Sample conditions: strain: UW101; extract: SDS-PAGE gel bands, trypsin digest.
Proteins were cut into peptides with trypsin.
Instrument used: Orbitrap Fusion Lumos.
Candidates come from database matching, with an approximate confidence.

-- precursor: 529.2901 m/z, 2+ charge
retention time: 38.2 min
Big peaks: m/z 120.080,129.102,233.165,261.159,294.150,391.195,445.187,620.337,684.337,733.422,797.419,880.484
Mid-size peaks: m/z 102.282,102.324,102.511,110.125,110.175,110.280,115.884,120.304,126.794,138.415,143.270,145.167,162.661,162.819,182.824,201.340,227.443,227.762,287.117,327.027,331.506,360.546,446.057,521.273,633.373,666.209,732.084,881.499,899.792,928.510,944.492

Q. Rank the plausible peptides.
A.
1. IFLYNLM(ox)K: 0.99

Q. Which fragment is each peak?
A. 120.080 immonium F, 129.102 y1-18, 233.165 a2, 261.159 b2, 294.150 y2, 391.195 LYN internal, 521.273 y4, 620.337 y5-64, 684.337 y5, 733.422 y6-64, 797.419 y6, 944.492 y7

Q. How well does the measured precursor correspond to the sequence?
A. The theoretical value, m/z 529.2912, yields a relative error of -2.0 ppm.

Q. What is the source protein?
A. Transcription factor jumonji, jmjC domain protein (Fjoh_0802, A5FLT2), residues 96 to 103.

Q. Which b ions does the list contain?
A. b2.